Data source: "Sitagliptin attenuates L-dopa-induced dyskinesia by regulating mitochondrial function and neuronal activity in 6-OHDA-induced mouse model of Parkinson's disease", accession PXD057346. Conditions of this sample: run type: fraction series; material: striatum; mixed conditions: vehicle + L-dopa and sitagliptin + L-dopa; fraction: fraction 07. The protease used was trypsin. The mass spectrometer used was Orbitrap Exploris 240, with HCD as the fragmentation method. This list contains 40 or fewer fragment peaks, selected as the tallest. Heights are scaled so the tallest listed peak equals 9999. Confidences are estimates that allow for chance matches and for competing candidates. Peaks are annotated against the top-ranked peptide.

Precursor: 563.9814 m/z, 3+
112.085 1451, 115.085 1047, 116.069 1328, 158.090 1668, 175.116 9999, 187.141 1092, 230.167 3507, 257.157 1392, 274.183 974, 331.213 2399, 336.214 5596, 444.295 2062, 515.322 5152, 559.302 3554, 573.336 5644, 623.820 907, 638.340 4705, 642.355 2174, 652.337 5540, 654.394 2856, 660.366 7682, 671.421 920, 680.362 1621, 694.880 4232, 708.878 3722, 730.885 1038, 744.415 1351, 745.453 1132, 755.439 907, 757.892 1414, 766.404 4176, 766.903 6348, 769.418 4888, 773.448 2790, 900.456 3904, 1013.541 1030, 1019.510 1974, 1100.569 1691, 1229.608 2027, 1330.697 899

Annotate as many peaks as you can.
175.116 → y1 +R
274.183 → y2 +V
515.322 → y5 +GAI
671.421 → y6 +R
336.214 → y6(2+)
559.302 → y10(2+)
623.820 → y11(2+) +E
680.362 → y12(2+) +I
331.213 → b1 +(+229.16)-T
444.295 → b2 +I
573.336 → b3 +E
660.366 → b4 +S
773.448 → b5 +L
1019.510 → b7 +MD
652.337 → b10(2+) +RGA
708.878 → b11(2+) +I
158.090 → y1-NH3
257.157 → y2-NH3
654.394 → y6-NH3
769.418 → y7-NH3
900.456 → y8-NH3
1013.541 → y9-NH3
1100.569 → y10-NH3
1229.608 → y11-NH3
642.355 → b4-H2O
755.439 → b5-H2O
745.453 → a5
112.085 → R-NH3 immonium
230.167 → tag ion

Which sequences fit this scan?
(+229.16)-TIESLMDRGAIVR (confident, 99%)